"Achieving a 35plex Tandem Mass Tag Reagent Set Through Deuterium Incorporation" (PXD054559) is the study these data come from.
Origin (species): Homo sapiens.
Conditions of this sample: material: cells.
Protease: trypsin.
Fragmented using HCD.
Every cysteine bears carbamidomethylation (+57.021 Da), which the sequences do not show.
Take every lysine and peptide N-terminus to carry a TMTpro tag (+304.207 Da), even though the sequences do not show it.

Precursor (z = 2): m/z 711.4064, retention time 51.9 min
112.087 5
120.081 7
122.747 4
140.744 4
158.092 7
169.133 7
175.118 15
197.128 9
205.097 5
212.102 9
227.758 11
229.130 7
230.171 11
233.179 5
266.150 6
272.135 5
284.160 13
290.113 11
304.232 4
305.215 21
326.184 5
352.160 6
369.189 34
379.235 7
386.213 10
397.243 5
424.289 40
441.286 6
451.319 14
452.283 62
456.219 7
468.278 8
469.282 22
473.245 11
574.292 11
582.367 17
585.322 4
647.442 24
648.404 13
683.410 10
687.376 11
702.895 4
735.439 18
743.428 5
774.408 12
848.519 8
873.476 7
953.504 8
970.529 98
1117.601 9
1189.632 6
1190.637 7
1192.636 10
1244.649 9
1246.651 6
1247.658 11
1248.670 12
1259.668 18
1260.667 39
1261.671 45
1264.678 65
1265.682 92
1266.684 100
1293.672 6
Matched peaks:
m/z 175.12: y1 +R
m/z 386.21: y3 +PN
m/z 473.25: y4 +S
m/z 574.29: y5 +T
m/z 687.38: y6 +I
m/z 774.41: y7 +S
m/z 873.48: y8 +V
m/z 970.53: y9 +P
m/z 452.28: b1 +F
m/z 648.40: b3 +PV
m/z 735.44: b4 +S
m/z 848.52: b5 +I
m/z 158.09: y1-17
m/z 272.14: y2-17
m/z 369.19: y3-17
m/z 456.22: y4-17
m/z 953.50: y9-17
m/z 424.29: a1
m/z 702.90: p-17^2
m/z 266.15: PVS-18 internal
m/z 284.16: PVS internal
m/z 397.24: PVSI internal
m/z 585.32: PVSITS internal
m/z 112.09: Imm-R-17
m/z 120.08: Imm-F
m/z 305.22: cleaved tag
Likeliest peptide: FPVSITSPNR
Certainty: 0.99
Modifications: only the fixed ones | Formula: C58[13C]7H105N15[15N]2O18 | Error: -1.2 ppm | Explained intensity: 41% | Bond coverage: 8 of 9 | Protein match: Putative Polycomb group protein ASXL2 (ASXL2, Q76L83) | Species: Homo sapiens | Observed mass: 1420.798 Da